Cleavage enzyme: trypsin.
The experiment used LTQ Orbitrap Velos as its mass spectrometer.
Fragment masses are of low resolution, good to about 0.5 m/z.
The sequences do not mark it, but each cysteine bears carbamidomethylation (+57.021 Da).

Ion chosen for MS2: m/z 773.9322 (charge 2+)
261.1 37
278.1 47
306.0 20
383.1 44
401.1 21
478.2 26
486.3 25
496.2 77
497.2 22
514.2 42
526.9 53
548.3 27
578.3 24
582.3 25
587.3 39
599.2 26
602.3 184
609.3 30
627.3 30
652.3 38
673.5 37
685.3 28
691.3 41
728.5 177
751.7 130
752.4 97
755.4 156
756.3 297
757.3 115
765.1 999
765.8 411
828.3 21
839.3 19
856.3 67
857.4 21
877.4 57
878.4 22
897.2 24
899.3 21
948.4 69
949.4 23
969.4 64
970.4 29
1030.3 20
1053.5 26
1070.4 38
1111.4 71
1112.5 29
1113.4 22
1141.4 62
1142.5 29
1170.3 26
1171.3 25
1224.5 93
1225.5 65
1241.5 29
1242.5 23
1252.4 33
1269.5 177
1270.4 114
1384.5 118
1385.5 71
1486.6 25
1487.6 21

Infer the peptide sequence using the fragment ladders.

Taking the precursor at m/z 773.9322 with its charge of 2+, we get a neutral mass of 1545.850 Da.

Start at 19.018 (water plus a proton) and follow the y series from the C-terminus:
y2 278.1: +259.1 = a gap (could be C(+57.02) + V, or K/Q + M, in either order)
y 578.3: +300.2 = a gap (could be H + Y, or N + W, in either order)
y 691.3: +113.0 = L/I
y 877.4: +186.1 = a gap (could be W, or A + D, or E + G, or S + V, in either order)
y 948.4: +71.0 = A
y 1111.4: +163.0 = Y
y 1224.5: +113.1 = L/I
y 1384.5: +160.0 = C(+57.02)
Final y -> MH+: 162.4 = a gap, left open

b-ion series, N-terminus onward, starting at 1.007 (a proton):
b 599.2: +598.2 = a gap, left open
b 856.3: +257.1 = a gap (could be A + W, or C(+57.02) + P, or E + K/Q, or R + T, in either order)
b 969.4: +113.1 = L/I
b 1070.4: +101.0 = T
b 1141.4: +71.0 = A
b 1269.5: +128.1 = K/Q
Step from the last b ion to MH+ less water: 259.3 = a gap (could be C(+57.02) + V, or K/Q + M, in either order)

These steps get as far as [162.4]CLYA[186.1]LTA(K/Q)[259.1], leaving the gaps open. Leu and Ile weigh the same, so both are written L.

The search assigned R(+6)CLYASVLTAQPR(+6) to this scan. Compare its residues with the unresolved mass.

R(+6) accounts for the 162.4 gap (calc. 162.121).
SV accounts for the 186.1 gap (calc. 186.100).
PR(+6) accounts for the 259.1 gap (calc. 259.174).
Its calculated mass is 1545.849 Da, and the precursor gives 1545.850.

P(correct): 0.99
Peak annotations: y2 = 278.1; y5 = 578.3; y6 = 691.3; y8 = 877.4; y9 = 948.4; y10 = 1111.4; y11 = 1224.5; y12 = 1384.5; b4 = 599.2; b7 = 856.3; b8 = 969.4; b9 = 1070.4; b10 = 1141.4; b11 = 1269.5; y2-NH3 = 261.1; b2-NH3 = 306.0; b5-H2O = 652.3; b7-NH3 = 839.3; b9-NH3 = 1053.5; b11-NH3 = 1252.4; a7 = 828.3; p-H2O 2+ = 765.1; p-NH3 2+ = 765.8; b7 M+1 = 857.4; y8 M+1 = 878.4; y9 M+1 = 949.4; b8 M+1 = 970.4; y10 M+1 = 1112.5; b10 M+1 = 1142.5; y11 M+1 = 1225.5; b11 M+1 = 1270.4; y12 M+1 = 1385.5